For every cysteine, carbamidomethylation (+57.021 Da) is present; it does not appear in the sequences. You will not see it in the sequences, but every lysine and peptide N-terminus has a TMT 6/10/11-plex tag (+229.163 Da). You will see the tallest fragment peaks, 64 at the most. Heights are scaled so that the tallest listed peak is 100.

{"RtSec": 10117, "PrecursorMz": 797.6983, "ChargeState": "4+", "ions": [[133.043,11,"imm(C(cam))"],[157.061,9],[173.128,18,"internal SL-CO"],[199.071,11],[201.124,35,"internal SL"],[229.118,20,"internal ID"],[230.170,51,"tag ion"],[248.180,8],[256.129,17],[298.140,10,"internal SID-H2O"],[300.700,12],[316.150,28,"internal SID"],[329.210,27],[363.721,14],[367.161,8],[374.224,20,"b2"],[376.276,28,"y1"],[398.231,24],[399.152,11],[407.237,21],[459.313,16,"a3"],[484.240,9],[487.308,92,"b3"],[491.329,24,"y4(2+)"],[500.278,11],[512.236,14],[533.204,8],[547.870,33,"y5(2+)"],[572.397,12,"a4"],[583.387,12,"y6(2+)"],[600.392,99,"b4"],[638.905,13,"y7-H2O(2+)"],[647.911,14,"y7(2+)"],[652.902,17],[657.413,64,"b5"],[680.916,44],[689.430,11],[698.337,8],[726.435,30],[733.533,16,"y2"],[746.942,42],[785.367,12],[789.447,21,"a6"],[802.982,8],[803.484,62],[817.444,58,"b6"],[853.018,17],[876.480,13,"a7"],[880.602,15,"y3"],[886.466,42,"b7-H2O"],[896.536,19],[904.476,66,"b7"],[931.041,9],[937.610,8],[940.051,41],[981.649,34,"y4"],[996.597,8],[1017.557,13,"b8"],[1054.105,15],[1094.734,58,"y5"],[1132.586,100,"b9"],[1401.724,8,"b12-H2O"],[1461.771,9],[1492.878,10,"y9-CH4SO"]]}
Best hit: GSLLGCSIDISSVLDM(+15.99)EAITFKK (almost certain)
Mods: oxidation on M16
Precursor mass error: +4.8 ppm
Share of listed intensity explained: 65%
Backbone bonds with an ion: 15 of 22
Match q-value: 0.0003
Protein match: Calpain-1 catalytic subunit (CAPN1, P07384)
Location: 245-267
Organism: Homo sapiens
Precursor neutral mass: 3186.764 Da
Order not fixed by the main ion series: G1-S2, I10-M16

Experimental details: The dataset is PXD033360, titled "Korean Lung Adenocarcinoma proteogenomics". The sample was sourced from Homo sapiens. Digestion of the proteins employed trypsin. Instrument used: Q Exactive. Fragmentation used: HCD.